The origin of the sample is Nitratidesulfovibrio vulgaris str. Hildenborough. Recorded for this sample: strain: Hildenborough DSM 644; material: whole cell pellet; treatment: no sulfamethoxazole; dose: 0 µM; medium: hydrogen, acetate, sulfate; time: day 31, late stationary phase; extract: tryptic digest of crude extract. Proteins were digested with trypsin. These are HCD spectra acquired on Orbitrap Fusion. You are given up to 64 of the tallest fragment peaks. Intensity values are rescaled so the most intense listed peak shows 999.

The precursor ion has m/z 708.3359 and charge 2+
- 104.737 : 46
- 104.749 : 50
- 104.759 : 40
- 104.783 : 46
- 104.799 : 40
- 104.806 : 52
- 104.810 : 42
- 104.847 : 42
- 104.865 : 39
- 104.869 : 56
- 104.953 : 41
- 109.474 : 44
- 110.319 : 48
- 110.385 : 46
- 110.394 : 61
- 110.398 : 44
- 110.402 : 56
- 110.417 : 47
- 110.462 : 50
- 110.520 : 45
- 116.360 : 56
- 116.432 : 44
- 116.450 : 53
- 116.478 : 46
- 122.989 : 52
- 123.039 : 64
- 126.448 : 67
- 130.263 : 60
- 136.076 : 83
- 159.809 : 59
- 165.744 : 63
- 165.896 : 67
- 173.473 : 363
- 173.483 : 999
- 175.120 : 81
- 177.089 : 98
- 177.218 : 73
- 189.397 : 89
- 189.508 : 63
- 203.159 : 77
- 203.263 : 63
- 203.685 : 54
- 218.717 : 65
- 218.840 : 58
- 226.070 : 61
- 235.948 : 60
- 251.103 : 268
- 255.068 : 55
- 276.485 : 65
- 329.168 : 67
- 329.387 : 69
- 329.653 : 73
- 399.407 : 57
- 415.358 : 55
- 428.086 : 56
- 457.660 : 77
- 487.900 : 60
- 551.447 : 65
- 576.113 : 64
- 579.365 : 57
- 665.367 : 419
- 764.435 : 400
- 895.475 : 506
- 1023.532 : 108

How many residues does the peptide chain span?
11 residues in total.

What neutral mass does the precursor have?
The value is 1414.657 Da, the product of (m/z − 1.00728) and 2.

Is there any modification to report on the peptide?
No.

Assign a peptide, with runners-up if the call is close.
1. DYNQMVYVVER	firm, 99%

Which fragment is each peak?
895.48 → y7
665.37 → y5
764.44 → y6
251.10 → a2
1023.53 → y8
136.08 → imm Y
175.12 → y1

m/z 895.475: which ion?
Assignment for m/z 895.475: y7, i.e. the last 7 residues (MVYVVER), charge 1+.

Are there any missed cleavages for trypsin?
No site was missed.

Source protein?
Ech hydrogenase, subunit EchE, putative (DVU_0430, Q72EY8), residues 52 to 62.

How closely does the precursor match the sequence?
Computed m/z 708.3348, giving +1.5 ppm error.